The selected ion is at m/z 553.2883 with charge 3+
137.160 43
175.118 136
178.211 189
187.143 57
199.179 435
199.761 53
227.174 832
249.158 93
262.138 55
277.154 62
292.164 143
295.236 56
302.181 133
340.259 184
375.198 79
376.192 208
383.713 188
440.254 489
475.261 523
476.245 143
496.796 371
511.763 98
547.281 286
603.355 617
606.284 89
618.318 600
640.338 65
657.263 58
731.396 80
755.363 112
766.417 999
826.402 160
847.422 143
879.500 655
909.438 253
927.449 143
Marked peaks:
y1 +R 175.12
y3 +AE 375.20
y4 +T 476.25
y5 +A 547.28
y6 +A 618.32
y7 +L 731.40
b6 640.34
b7 +D 755.36
b8 +A 826.40
b9 +T 927.45
b9-H2O 909.44
b10-H2O++ 511.76
Peptide: RPTAVDDATLAATAER, 0.99
PTMs: none
Molecular formula: C68H116N22O26
Calculated monoisotopic mass: 1656.8431 Da
Backbone bonds with an ion: 9 of 15
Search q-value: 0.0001
Taxon: Mycolicibacterium smegmatis
Neutral mass: 1656.843 Da
Likely interfering peptide: LLIYKVSNR, charge 2, m/z 553.34; its peaks: b2 227.17, b3 340.26, y3 376.19, y4 475.26, y5 603.36, y6 766.42, y7 879.50

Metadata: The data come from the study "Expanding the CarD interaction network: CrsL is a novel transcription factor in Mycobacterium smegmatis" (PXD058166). The sample comes from Mycolicibacterium smegmatis. Sample conditions: material: cells; genotype: ApeB-FLAG; treatment: anhydrotetracycline induction; dose: 10 ng/mL anhydrotetracycline; time: stationary phase (24 h); medium: Middlebrook 7H9 with 0.2% glycerol and 0.05% Tween 80; extract: anti-FLAG immunoprecipitation eluate. The proteins underwent trypsin digestion. Measured on Orbitrap Fusion Lumos (HCD).